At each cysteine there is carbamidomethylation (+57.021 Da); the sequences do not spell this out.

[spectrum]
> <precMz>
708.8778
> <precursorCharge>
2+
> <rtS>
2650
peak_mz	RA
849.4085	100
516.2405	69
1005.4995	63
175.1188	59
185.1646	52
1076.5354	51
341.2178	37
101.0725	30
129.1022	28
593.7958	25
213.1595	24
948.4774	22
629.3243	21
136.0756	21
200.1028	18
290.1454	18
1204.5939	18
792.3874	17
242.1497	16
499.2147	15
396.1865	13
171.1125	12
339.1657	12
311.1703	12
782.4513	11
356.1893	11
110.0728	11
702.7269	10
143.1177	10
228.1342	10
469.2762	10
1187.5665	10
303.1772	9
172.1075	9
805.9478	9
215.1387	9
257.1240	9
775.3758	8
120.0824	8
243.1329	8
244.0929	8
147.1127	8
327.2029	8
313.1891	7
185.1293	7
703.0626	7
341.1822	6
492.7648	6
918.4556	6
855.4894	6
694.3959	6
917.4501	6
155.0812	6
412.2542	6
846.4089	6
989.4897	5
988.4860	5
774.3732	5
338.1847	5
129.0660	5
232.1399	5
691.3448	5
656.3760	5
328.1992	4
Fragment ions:
* 175.1188 = y1
* 290.1454 = y2
* 516.2405 = y4
* 629.3243 = y5
* 792.3874 = y6
* 849.4085 = y7
* 948.4774 = y8
* 1005.4995 = y9
* 1076.5354 = y10
* 1204.5939 = y11
* 213.1595 = b2
* 341.2178 = b3
* 412.2542 = b4
* 469.2762 = b5
* 499.2147 = y4-NH3
* 774.3732 = y6-H2O
* 1187.5665 = y11-NH3
* 593.7958 = y11-H2O²⁺
* 185.1646 = a2
* 129.0660 = AG internal
* 172.1075 = QA-CO internal
* 200.1028 = QA internal
* 228.1342 = AGV internal
* 242.1497 = IQ internal
* 257.1240 = QAG internal
* 313.1891 = IQA internal
* 356.1893 = QAGV internal
* 136.0756 = Imm-Y
Peptide call: VIQAGVGYIPEDR
Certainty: 0.99
Mods: none | Elemental formula: C63H101N17O20 | Precursor error: +0.1 ppm | Explained intensity: 69% | Measured neutral mass: 1415.741 Da

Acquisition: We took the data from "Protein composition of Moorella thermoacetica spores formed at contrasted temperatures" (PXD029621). The analysed material came from Moorella thermoacetica ATCC 39073. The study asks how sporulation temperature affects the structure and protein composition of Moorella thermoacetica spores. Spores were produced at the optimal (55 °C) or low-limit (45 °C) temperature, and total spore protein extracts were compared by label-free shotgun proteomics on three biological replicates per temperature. The sample: strain: ATCC 39073; material: spores; treatment: sporulation at 55 °C; medium: meat liver agar; extract: total spore protein extract. Digestion was done with trypsin. Instrument = Exactive Plus; fragmentation = HCD.